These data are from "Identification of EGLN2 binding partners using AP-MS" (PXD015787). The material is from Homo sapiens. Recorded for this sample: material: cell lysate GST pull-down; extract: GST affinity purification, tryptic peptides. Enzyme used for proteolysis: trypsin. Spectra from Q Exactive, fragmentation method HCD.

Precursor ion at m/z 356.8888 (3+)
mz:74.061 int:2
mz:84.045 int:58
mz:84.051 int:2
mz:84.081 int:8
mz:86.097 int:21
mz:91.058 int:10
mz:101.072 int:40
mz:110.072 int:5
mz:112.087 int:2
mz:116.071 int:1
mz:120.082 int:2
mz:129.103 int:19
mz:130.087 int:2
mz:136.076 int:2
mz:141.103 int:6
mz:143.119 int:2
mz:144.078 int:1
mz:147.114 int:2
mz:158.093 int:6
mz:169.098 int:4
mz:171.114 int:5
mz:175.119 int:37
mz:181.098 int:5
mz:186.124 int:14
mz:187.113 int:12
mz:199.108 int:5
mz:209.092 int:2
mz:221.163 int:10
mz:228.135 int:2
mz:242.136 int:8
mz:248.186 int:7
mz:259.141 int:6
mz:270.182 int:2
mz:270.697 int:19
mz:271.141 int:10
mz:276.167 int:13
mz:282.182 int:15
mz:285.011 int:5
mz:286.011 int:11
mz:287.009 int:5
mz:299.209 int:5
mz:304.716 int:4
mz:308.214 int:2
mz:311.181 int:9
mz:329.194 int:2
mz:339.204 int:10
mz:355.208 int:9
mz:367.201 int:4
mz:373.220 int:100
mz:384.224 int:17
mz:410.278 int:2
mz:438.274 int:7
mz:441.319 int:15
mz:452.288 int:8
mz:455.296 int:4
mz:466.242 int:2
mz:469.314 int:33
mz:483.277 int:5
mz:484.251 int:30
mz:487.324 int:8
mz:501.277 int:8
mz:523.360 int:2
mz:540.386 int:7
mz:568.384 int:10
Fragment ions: 74.061: imm(T) | 84.045: imm(Q-NH3) | 84.081: imm(K-NH3) | 86.097: imm(L/I) | 101.072: imm(Q) | 112.087: imm(R-NH3) | 141.103: b2-H2O^2+ | 143.119: a1 | 158.093: y1-NH3 | 171.114: b1 | 175.119: y1 | 181.098: int(PT-H2O) | 186.124: int(KG) | 187.113: y3^2+ | 199.108: int(PT) | 228.135: int(VQ) | 242.136: y4-H2O^2+ | 259.141: y2-NH3 | 270.182: int(GLV) | 276.167: y2 | 282.182: b2-NH3 | 299.209: b2 | 339.204: b3-NH3 | 355.208: y3-H2O | 373.220: y3 | 438.274: int(LVQP) | 441.319: a4 | 452.288: b4-NH3 | 469.314: b4 | 484.251: y4-NH3 | 501.277: y4 | 540.386: a5 | 568.384: b5
Ranked matches:
  [Carbamidomethyl]-IKGLVQPTR | possible, 60%
  IK[Carbamidomethyl]GLVQPTR | unlikely, 25%
Protein match: Glutathione S-transferase class-mu 26 kDa isozyme (P08515); Observed mass: 1067.645 Da